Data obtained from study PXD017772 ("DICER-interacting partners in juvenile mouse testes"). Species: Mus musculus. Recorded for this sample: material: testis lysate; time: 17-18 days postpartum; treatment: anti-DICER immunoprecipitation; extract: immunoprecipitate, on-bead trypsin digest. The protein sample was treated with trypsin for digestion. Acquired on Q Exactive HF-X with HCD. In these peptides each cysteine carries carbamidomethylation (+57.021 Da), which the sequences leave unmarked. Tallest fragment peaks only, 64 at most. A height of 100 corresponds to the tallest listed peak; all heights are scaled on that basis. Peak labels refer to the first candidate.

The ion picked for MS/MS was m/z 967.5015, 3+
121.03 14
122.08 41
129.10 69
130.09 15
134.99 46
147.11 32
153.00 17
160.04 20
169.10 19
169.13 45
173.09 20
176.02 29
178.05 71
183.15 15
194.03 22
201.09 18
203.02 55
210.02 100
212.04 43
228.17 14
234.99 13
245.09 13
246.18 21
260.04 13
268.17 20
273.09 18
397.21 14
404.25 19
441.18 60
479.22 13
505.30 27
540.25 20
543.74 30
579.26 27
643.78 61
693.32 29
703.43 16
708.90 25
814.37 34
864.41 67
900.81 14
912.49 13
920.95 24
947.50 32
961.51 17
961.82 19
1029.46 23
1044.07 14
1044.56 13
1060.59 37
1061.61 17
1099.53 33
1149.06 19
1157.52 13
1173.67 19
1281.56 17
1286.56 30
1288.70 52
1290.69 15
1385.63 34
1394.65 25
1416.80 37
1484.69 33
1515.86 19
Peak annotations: 147.11 is y1, 246.18 is y2, 404.25 is y4, 505.30 is y5, 703.43 is y7, 947.50 is y9, 1060.59 is y10, 1173.67 is y11, 1288.70 is y12, 1416.80 is y13, 708.90 is y13++, 1515.86 is y14, 1044.07 is y20++, 201.09 is b2, 814.37 is b8, 1029.46 is b11, 1157.52 is b12, 579.26 is b12++, 1286.56 is b13, 643.78 is b13++, 1385.63 is b14, 693.32 is b14++, 1484.69 is b15, 864.41 is b17++, 920.95 is b18++, 1099.53 is b21++, 1149.06 is b22++, 129.10 is y1-H2O, 130.09 is y1-NH3, 228.17 is y2-H2O, 173.09 is a2, 961.82 is p-NH3+++
Match: AEPSRGTDSGAQEVVKDILEDVVTSAVK
Confidence in the match: firm
Chemical formula: C122H206N34O47; Error: +1.8 ppm; Protein: Brefeldin A-inhibited guanine nucleotide-exchange protein 2 (Arfgef2, A2A5R2); Location: 282-309; Taxon: Mus musculus; Stretches of unproven order: A1-E2, P3-D8, S9-A11, E20-D21, S25-A26